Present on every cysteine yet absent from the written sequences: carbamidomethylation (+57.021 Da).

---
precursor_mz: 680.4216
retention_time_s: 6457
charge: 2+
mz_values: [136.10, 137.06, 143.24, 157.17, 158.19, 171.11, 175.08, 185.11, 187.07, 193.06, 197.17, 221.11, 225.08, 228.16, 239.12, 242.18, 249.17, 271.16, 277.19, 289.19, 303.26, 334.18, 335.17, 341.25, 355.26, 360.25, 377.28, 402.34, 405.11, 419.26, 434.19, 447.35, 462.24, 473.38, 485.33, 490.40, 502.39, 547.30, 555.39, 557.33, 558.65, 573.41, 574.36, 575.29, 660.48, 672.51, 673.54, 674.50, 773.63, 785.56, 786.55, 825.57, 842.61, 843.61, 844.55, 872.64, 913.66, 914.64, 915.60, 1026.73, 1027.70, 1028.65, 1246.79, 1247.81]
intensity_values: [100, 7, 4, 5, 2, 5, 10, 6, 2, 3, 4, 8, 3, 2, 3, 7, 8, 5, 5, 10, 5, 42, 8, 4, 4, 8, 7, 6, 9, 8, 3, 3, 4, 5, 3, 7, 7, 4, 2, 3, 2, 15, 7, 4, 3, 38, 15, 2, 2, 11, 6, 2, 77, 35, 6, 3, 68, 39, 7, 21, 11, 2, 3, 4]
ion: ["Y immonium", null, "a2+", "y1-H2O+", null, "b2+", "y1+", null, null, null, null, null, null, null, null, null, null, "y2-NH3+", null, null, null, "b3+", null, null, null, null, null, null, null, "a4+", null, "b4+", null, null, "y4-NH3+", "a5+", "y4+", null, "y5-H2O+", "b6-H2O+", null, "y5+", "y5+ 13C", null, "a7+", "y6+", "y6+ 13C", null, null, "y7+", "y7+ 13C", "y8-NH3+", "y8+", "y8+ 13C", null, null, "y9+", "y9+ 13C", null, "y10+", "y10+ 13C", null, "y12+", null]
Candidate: LGYLAGIVATILR (99%)
Chemical formula: C64H110N16O16; Mass error: +0.1 ppm; Share of listed intensity explained: 76%; Backbone bonds with an ion: 10 of 12; Protein: Amino acid-binding ACT (MSMEI_2303, I7FJ13); Location: 207-219; Organism: Mycolicibacterium smegmatis; Observed mass: 1358.829 Da; Order taken from the database: T10-L12

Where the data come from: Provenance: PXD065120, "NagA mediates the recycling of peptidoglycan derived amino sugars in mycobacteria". Organism: Mycolicibacterium smegmatis. Conditions of this sample: material: whole cells; medium: Middlebrook 7H9; time: mid-exponential phase (OD600 0.8); genotype: wild type. The protein sample was treated with trypsin for digestion. For these measurements the instrument was Orbitrap Fusion. Fragment masses are of low resolution, good to about 0.5 m/z.